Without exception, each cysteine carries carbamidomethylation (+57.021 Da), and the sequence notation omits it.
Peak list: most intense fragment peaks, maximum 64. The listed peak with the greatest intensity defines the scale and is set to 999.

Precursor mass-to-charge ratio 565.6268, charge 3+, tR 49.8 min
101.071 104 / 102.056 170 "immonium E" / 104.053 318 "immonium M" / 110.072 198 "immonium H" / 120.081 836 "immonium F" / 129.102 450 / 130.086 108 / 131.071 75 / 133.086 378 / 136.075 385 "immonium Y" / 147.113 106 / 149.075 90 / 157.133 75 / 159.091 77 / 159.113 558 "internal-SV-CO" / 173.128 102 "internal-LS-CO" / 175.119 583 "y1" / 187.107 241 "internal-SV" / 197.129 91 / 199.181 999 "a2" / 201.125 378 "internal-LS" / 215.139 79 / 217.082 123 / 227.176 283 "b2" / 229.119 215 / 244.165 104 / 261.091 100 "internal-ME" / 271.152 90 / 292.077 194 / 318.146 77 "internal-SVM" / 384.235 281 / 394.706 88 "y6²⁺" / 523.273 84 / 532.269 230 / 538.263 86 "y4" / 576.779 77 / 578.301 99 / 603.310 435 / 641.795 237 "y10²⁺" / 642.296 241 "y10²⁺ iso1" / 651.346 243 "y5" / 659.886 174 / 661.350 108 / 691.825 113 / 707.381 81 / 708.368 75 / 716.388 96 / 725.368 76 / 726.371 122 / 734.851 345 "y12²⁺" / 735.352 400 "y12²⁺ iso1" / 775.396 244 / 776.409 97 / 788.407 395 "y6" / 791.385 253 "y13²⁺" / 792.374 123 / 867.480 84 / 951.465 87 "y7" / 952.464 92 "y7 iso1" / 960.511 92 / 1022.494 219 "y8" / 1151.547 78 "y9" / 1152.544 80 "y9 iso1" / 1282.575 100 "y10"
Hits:
#1 ILSVMEAYHLSFER	99%
Modified residues: none; Precursor error: +5.2 ppm; Source protein: Ankyrin repeat domain-containing protein 27 (ANKRD27, Q96NW4); Organism: Homo sapiens

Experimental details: The sample was prepared from Homo sapiens. The sample: strain: HEK293T; medium: DMEM with 10% fetal calf serum and 2 mM glutamine; method: Q Exactive, HCD, label-free. Proteolysis was carried out with trypsin. Fragmentation: HCD.